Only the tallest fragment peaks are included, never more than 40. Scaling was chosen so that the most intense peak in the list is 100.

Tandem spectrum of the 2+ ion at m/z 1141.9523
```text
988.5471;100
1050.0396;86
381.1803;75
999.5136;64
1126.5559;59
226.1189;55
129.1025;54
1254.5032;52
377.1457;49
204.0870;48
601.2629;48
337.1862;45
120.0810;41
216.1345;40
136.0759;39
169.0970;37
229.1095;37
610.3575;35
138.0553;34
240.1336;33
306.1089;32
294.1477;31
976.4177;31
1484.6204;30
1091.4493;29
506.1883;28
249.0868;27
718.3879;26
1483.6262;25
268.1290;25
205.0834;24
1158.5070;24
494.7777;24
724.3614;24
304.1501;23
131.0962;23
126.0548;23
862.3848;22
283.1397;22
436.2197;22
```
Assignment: FNDEFM[Oxidation]TQYDNNFGYSKM[Oxidation]
Conf.: 0.99
PTMs: oxidation on M6 and oxidation on M18; Calculated monoisotopic mass: 2281.8932 Da; Mass error: -1.4 ppm; Explained intensity: 34%; Bond coverage: 10 of 17; Organism: Arabidopsis thaliana; Neutral mass: 2281.890 Da
Matched peaks:
```text
988.5471;100 "none"
1050.0396;86 "none"
381.1803;75 "y(3)"
999.5136;64 "none"
1126.5559;59 "none"
226.1189;55 "none"
129.1025;54 "none"
1254.5032;52 "y(10)"
377.1457;49 "b(3)"
204.0870;48 "none"
601.2629;48 "y(5)"
337.1862;45 "none"
120.0810;41 "Imm-F"
216.1345;40 "none"
136.0759;39 "Imm-Y"
169.0970;37 "none"
229.1095;37 "none"
610.3575;35 "none"
138.0553;34 "none"
240.1336;33 "none"
306.1089;32 "none"
294.1477;31 "y(2)"
976.4177;31 "y(8)"
1484.6204;30 "y(12)+i"
1091.4493;29 "y(9)"
506.1883;28 "b(4)"
249.0868;27 "none"
718.3879;26 "none"
1483.6262;25 "y(12)"
268.1290;25 "none"
205.0834;24 "none"
1158.5070;24 "none"
494.7777;24 "none"
724.3614;24 "none"
304.1501;23 "none"
131.0962;23 "none"
126.0548;23 "none"
862.3848;22 "y(7)"
283.1397;22 "none"
436.2197;22 "internal-GYSK"
```

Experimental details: organism=Arabidopsis thaliana. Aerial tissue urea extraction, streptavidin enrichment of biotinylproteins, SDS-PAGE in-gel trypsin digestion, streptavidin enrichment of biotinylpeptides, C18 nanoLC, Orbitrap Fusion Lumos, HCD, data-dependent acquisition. Spectra from Orbitrap Fusion Lumos.